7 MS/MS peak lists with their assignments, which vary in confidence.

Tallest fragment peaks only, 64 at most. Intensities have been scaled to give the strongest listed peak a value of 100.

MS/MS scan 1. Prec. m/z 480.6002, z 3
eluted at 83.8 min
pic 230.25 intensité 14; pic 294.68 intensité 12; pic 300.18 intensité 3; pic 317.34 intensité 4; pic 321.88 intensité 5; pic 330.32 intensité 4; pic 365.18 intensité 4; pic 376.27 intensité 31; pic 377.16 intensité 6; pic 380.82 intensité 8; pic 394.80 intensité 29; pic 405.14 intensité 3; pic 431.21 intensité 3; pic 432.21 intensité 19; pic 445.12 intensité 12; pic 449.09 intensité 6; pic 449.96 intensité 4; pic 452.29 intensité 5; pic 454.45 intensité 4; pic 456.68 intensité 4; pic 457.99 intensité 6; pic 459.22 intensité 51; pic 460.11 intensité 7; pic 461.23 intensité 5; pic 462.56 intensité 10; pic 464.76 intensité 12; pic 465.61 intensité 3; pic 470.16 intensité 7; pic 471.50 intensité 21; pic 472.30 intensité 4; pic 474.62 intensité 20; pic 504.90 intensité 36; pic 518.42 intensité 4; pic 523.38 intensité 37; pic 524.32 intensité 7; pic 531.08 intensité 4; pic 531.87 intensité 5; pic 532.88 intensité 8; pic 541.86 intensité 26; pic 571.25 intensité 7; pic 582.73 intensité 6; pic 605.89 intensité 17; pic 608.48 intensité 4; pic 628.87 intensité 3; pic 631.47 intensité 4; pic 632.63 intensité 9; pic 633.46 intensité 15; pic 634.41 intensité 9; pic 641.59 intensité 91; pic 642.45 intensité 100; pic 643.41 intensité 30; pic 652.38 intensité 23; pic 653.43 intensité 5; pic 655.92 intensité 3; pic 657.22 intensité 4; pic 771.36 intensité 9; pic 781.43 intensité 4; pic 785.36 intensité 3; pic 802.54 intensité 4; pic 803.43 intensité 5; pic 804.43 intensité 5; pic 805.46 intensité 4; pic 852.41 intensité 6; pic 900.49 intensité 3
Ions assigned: b6^2+ = 459.22, y2 = 523.38, y6^2+ = 504.90, y1 = 376.27, b5^2+ = 394.80, y3 = 652.38, p-H2O^3+ = 474.62, b2 = 432.21, b3^2+ = 294.68, b7^2+ = 532.88, b3-NH3 = 571.25, y2 M+1 = 524.32, y1 M+1 = 377.16, y5 = 852.41, y3 M+1 = 653.43, b1 = 317.34, y4 = 781.43, b4^2+ = 330.32
Proposed peptides:
1. (tmt)-SDRAEEFK(tmt) (0.99)
Precursor mass error: -2.4 ppm | Measured neutral mass: 1438.779 Da

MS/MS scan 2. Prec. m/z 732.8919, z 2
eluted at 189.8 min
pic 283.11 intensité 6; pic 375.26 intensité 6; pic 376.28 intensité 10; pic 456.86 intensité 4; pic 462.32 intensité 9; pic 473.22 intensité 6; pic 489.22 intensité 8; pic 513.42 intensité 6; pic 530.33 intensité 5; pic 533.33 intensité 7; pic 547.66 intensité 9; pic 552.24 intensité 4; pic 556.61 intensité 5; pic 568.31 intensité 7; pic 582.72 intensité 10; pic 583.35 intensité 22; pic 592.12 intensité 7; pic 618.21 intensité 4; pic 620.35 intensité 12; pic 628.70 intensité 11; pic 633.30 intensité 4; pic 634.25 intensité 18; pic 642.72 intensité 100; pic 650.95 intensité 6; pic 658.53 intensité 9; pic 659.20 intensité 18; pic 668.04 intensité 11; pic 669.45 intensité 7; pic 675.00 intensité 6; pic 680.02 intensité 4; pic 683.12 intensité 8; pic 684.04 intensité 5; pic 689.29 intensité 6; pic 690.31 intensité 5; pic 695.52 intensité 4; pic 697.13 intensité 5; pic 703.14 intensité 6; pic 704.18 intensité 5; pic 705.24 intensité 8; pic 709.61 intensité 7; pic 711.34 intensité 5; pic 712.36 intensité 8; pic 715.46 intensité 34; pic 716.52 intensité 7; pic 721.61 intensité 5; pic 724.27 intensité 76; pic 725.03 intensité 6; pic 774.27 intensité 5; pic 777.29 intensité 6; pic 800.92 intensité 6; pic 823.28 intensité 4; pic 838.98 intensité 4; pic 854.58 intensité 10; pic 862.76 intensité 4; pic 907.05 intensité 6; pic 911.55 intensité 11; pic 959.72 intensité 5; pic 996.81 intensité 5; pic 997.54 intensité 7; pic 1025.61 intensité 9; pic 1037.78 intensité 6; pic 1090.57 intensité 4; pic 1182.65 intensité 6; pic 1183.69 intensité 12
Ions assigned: b6 = 911.55, b4 = 668.04, y6 = 683.12, y2 = 283.11, b9 = 1182.65
Proposed peptides:
1. (tmt)-EPVLNEISATY (0.25)
Measured neutral mass: 1463.769 Da

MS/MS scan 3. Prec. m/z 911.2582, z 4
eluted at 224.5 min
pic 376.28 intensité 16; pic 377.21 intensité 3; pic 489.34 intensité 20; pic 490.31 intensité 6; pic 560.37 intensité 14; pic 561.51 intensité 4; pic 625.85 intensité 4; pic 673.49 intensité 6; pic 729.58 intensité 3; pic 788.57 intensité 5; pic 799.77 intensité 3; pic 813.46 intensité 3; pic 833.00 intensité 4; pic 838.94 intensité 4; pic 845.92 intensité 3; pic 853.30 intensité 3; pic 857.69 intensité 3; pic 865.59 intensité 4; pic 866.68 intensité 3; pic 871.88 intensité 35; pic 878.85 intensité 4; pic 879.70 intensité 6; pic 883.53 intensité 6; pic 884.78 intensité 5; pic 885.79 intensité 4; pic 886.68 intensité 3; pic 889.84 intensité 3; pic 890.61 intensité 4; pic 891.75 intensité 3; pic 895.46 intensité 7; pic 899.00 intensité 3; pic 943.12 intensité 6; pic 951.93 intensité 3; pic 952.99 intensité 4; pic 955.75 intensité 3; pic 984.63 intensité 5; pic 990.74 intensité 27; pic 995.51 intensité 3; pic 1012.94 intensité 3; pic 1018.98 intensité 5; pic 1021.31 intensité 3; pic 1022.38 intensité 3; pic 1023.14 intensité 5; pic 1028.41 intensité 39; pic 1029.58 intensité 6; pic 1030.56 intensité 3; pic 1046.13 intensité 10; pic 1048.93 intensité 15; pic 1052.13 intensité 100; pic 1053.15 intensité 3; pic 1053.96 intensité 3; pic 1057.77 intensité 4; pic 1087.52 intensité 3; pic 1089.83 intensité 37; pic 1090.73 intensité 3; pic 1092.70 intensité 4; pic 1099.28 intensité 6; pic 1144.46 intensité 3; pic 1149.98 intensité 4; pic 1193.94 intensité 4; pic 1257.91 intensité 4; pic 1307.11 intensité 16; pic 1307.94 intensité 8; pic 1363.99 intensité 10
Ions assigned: y2 = 489.34, y1 = 376.28, b20^2+ = 1307.11, b15^2+ = 1048.93, y3 = 560.37, b21^2+ = 1363.99, b6 = 883.53, y4 = 673.49, y2 M+1 = 490.31, y5 = 788.57, b16^2+ = 1092.70, y3 M+1 = 561.51, b6-H2O = 865.59, y1 M+1 = 377.21
Proposed peptides:
1. (tmt)-EIGQLIVQ(deam)SAEDPEK(tmt)SDSQVIQDIALK(tmt) (0.65)
2. (tmt)-EIGQ(deam)LIVQSAEDPEK(tmt)SDSQVIQDIALK(tmt) (0.10)
3. (tmt)-EIGQLIVQSAEDPEK(tmt)SDSQVIQDIALK(tmt) as its M+1 isotope (0.10)
Measured neutral mass: 3641.004 Da

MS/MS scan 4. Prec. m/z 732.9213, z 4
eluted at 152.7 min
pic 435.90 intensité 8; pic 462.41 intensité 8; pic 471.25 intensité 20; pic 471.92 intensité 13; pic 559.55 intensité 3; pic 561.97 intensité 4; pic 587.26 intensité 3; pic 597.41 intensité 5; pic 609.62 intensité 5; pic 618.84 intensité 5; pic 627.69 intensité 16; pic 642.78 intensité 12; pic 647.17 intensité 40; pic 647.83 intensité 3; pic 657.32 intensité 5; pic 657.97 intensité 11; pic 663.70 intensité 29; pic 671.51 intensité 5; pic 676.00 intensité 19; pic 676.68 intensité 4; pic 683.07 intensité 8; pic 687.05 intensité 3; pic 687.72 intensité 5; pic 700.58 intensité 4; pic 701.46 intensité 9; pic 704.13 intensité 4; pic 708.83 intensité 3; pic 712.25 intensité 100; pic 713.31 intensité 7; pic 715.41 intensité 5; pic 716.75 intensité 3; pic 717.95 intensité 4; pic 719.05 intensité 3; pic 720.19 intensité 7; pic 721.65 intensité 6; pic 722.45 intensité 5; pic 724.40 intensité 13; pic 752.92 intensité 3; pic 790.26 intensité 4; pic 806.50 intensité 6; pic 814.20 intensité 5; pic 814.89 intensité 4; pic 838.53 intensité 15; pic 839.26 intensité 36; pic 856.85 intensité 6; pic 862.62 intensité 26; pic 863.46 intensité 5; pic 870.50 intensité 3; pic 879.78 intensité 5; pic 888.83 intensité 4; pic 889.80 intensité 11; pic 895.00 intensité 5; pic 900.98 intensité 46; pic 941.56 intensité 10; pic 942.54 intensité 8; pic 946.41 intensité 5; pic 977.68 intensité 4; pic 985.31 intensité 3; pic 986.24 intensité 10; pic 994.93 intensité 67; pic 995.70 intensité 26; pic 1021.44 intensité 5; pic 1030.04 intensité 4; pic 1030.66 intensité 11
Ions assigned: y13^2+ = 994.93, y18^3+ = 900.98, y13^3+ = 663.70, y3-H2O or y17^3+ = 862.62, b7^2+ = 471.25, b11^2+ = 676.00, b10^2+ = 627.69, y10^2+ = 838.53, b12-H2O^2+ = 724.40, b7 = 941.56, b7 M+1 = 942.54, b6 = 870.50
Proposed peptides:
1. TQDPAK(tmt)APNTPDVLEIEFK(tmt)K(tmt) (0.99)
Precursor mass error: -0.5 ppm | Protein: Argininosuccinate synthase (Ass1, P09034) | Measured neutral mass: 2927.656 Da

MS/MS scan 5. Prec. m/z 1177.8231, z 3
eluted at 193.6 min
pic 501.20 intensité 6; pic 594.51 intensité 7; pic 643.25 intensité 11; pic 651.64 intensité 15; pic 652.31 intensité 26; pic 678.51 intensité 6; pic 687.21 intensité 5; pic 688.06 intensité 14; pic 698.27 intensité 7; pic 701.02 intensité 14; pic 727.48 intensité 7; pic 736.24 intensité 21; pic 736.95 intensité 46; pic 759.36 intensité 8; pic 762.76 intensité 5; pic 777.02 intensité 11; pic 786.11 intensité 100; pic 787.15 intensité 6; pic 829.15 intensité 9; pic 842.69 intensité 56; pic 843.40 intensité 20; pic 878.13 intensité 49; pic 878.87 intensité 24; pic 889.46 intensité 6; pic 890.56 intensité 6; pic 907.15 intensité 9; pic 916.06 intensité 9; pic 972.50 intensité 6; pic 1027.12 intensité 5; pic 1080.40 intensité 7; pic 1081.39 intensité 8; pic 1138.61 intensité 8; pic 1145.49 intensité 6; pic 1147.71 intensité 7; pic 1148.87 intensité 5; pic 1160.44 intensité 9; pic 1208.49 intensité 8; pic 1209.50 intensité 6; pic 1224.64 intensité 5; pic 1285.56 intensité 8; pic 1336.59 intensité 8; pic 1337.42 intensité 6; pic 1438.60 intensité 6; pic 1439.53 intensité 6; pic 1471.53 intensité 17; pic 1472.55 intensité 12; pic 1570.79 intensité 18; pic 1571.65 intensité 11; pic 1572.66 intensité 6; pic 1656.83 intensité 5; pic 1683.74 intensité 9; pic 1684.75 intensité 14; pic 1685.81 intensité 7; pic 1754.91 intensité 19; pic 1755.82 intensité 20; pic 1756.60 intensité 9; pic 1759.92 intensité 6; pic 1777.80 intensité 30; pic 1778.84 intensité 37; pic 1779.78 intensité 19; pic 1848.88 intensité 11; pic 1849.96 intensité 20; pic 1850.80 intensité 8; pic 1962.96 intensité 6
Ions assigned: b12^2+ = 786.11, b13^2+ = 842.69, b14^2+ = 878.13, y21 M+1 = 1778.84, y21 = 1777.80, y8 = 736.24, b14 M+1 = 1755.82, b14 = 1754.91, b12 = 1570.79, b11 = 1471.53, b10^2+ = 701.02, b11 M+1 = 1472.55, b9^2+ = 643.25, y22 = 1848.88, b12 M+1 = 1571.65, b14-H3PO4^2+ = 829.15, b13 = 1683.74, y16 = 1336.59, b8-H2O = 1138.61, y14 = 1208.49, b5 = 759.36, b9 = 1285.56, y12 = 1080.40, y10-H2O = 890.56, y14 M+1 = 1209.50, b3 = 501.20, y16 M+1 = 1337.42, y23-H2O^2+ = 972.50, b14-H3PO4 = 1656.83
Proposed peptides:
1. (tmt)-AAEEEDS(ph)DEDAVLAPSGVTGAGAGDDGDGQATGST (0.85)
Precursor mass error: -1.6 ppm | Protein: Ran-binding protein 3 (Ranbp3, A0A8I5ZVI9) | Measured neutral mass: 3530.447 Da

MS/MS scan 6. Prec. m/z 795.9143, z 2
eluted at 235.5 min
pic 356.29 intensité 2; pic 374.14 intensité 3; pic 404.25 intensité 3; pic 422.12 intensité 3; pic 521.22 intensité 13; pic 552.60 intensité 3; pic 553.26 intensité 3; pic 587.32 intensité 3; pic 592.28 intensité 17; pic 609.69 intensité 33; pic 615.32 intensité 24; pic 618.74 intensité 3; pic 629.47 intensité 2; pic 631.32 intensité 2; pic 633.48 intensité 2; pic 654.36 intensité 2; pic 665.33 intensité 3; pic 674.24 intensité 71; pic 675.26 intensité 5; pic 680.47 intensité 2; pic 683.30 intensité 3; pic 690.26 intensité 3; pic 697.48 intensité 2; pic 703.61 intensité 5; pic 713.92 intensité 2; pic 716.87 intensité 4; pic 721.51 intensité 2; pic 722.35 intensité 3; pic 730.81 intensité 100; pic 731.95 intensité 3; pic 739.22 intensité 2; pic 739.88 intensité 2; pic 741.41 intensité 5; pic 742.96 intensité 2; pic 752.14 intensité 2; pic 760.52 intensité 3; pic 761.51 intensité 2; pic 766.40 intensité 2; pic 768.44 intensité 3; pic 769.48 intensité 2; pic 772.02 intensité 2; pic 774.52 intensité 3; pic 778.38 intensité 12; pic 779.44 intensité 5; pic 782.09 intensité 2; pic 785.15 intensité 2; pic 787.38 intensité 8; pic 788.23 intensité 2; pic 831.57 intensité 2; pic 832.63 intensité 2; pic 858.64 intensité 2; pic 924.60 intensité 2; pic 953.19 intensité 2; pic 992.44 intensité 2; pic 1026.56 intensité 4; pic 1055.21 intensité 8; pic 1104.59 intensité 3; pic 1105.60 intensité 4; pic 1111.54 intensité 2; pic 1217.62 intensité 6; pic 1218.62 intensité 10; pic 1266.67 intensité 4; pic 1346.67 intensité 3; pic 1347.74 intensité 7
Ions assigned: b10 = 1217.62, y3 = 374.14, b9 = 1104.59, b11 = 1346.67
Proposed peptides:
1. (tmt)-GAGTDEAC(cam)LIEIL (0.85)
Precursor mass error: -2.1 ppm | Measured neutral mass: 1589.814 Da

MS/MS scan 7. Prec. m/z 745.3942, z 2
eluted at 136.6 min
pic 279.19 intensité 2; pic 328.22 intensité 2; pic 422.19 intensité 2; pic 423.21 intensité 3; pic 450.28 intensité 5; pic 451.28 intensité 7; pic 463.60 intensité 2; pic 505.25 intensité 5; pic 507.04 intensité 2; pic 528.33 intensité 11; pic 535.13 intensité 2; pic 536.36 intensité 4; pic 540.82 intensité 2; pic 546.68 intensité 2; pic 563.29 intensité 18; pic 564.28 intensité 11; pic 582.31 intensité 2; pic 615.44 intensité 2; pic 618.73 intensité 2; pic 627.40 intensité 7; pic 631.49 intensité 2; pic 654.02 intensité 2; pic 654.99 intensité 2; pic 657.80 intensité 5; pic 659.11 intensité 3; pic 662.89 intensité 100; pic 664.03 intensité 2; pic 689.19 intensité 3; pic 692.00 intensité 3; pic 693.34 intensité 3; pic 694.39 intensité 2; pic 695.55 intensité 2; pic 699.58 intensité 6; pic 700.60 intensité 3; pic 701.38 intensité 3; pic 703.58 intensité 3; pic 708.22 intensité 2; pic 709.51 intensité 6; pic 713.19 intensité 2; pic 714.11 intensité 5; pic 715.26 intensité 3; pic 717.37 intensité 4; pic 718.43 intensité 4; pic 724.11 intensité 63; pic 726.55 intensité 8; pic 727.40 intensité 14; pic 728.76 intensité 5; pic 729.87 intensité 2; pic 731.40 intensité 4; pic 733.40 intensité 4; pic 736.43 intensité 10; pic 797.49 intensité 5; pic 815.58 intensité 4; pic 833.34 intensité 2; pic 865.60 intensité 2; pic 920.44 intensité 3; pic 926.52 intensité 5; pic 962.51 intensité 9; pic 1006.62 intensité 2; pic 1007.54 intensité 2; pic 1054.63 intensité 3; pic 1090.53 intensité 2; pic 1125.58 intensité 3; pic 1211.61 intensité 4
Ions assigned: y5 = 564.28, b3 = 528.33, p-H2O^2+ = 736.43, y9 = 962.51, b5 = 726.55, b5-NH3 = 709.51, b6 = 797.49, b7 = 926.52, y6 = 693.34, b9 = 1125.58, b8 = 1054.63, y10 = 1090.53
Proposed peptides:
1. (tmt)-VAQPTAEQAQAF (0.90)
Precursor mass error: -2.5 ppm | Protein: Serine/threonine-protein kinase A-Raf (Araf, P14056) | Measured neutral mass: 1488.774 Da

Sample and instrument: The sample is from Rattus norvegicus. Recorded for this sample: strain: Han Wistar (RjHan:WI); time: 12 weeks on diet; diet: CDAA and CSAA animals mixed in one TMT plex. Protease for the digest: trypsin. Spectra were acquired by CID fragmentation; the instrument was Orbitrap Fusion Lumos. Low-resolution MS/MS; allow 0.5 m/z on fragment masses.